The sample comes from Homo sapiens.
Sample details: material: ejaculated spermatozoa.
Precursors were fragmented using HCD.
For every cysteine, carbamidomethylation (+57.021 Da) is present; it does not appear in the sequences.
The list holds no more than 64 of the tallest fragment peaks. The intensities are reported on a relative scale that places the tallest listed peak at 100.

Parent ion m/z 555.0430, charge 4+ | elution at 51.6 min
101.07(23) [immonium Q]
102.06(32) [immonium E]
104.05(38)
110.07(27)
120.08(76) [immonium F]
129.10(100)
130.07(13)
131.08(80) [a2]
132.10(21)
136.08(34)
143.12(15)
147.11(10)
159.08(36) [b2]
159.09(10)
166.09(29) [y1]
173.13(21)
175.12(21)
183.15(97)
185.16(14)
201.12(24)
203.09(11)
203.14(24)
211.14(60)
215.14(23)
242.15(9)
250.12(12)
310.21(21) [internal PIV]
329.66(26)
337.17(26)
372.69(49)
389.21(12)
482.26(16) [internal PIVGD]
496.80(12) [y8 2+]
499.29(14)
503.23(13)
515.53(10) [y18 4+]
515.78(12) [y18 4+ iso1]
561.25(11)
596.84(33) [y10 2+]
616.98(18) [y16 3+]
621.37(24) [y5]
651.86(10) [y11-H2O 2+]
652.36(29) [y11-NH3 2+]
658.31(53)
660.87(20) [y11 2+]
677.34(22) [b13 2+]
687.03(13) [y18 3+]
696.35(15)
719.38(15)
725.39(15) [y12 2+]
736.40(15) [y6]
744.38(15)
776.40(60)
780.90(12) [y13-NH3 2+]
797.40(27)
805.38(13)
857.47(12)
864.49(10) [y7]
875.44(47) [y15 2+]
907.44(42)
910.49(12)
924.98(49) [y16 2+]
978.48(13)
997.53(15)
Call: SAPIVGDQEQAEKKDLRSVF
Estimated probability: 99%
Elemental formula: C96H157N27O33; Theoretical neutral mass: 2216.1437 Da; Matched intensity: 39%; Source protein: A-kinase anchor protein 3 (AKAP3, O75969); Precursor neutral mass: 2216.143 Da